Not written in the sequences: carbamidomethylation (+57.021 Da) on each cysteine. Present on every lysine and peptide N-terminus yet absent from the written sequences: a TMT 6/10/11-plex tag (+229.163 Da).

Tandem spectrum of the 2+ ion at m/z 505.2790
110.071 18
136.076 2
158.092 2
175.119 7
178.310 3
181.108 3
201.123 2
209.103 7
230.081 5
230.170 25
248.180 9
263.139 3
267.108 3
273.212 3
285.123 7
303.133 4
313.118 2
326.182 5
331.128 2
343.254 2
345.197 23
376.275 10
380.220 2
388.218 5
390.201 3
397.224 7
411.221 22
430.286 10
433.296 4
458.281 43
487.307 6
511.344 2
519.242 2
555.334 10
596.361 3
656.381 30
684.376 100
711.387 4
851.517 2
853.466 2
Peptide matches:
1. DLPEHAV - 0.85
Mass error: -0.8 ppm | Cleavages seen: 5 of 6 | Protein match: Heterogeneous nuclear ribonucleoprotein U (Hnrnpu, Q8VEK3) | Species: Mus musculus | Termini: one end was not made by the enzyme
Interpreted peaks:
110.071 18 imm(H)
136.076 2 unassigned
158.092 2 unassigned
175.119 7 unassigned
178.310 3 unassigned
181.108 3 internal HA-CO
201.123 2 unassigned
209.103 7 internal HA
230.081 5 unassigned
230.170 25 intact tag
248.180 9 unassigned
263.139 3 unassigned
267.108 3 internal EH
273.212 3 unassigned
285.123 7 unassigned
303.133 4 unassigned
313.118 2 unassigned
326.182 5 y(3)
331.128 2 unassigned
343.254 2 unassigned
345.197 23 b(1)
376.275 10 unassigned
380.220 2 unassigned
388.218 5 unassigned
390.201 3 unassigned
397.224 7 unassigned
411.221 22 b(5)++
430.286 10 a(2)
433.296 4 unassigned
458.281 43 b(2)
487.307 6 unassigned
511.344 2 unassigned
519.242 2 unassigned
555.334 10 b(3)
596.361 3 unassigned
656.381 30 a(4)
684.376 100 b(4)
711.387 4 unassigned
851.517 2 unassigned
853.466 2 unassigned

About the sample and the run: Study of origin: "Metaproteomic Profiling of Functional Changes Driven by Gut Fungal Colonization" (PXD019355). The sample analysed here came from Mus musculus. Gnotobiotic mice were colonized with a bacterial consortium, a fungal consortium, both, or kept germ-free to study how gut fungi change the host proteome. Jejunal tissue was analysed with TMT 6-plex labelling, with several samples mixed in each run. Proteolytic enzyme: trypsin. MS2 spectra: HCD, acquired on Orbitrap Fusion Lumos.